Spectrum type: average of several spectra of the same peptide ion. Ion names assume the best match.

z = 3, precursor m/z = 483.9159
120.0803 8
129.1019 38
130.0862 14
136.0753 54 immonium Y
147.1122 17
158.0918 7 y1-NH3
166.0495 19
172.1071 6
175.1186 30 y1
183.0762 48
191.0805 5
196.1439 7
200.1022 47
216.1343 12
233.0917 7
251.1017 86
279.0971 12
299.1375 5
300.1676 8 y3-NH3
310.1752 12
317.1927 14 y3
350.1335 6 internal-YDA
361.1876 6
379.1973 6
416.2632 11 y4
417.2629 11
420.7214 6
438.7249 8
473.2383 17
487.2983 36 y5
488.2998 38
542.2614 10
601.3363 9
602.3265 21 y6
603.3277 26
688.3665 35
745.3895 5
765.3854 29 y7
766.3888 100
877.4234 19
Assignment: EEVKAQYDAVAAR
Confidence: firm, 99%
Other possibilities: n/a
PTMs: none
Elemental formula: C62H100N18O22
Monoisotopic mass: 1448.7260 Da
Explained intensity: 25%
Cleavages seen: 6 of 12
From protein: Keratin, type II cytoskeletal 80 (KRT80, Q6KB66)
Taxon: Homo sapiens
Order not fixed by the main ion series: E1-Q6

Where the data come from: Sample species: Homo sapiens. Dissociation method: HCD.